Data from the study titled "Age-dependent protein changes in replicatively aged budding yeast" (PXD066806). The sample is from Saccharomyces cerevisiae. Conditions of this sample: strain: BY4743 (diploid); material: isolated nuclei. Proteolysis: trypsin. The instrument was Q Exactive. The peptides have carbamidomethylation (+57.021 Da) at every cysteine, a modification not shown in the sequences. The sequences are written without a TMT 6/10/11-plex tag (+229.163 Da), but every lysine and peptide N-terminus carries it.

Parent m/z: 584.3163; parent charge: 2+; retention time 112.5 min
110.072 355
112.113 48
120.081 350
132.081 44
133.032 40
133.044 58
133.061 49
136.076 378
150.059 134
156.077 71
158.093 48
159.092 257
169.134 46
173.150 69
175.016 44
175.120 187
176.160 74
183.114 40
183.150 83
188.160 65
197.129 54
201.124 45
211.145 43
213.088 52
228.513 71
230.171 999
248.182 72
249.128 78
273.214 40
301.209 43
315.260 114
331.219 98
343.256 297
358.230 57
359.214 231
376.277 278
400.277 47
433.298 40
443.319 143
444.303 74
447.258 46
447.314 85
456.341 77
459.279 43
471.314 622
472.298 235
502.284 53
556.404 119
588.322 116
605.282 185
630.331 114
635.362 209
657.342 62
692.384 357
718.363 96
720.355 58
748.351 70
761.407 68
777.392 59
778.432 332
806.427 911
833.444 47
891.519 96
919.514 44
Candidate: ELYGNIVM (prob. 99%)
Modified residues: only the fixed ones
Theoretical neutral mass: 1166.6208 Da
Mass error: -2.4 ppm
Source protein: Actin (ACT1, P60010)
Protein's organism: Saccharomyces cerevisiae
Precursor neutral mass: 1166.618 Da
Peaks accounted for: 150.06 y1+ | 249.13 y2+ | 359.21 b1+ | 472.30 b2+ | 635.36 b3+ | 692.38 b4+ | 806.43 b5+ | 919.51 b6+ | 331.22 a1+ | 444.30 a2+ | 778.43 a5+ | 891.52 a6+ | 136.08 immonium Y | 230.17 intact tag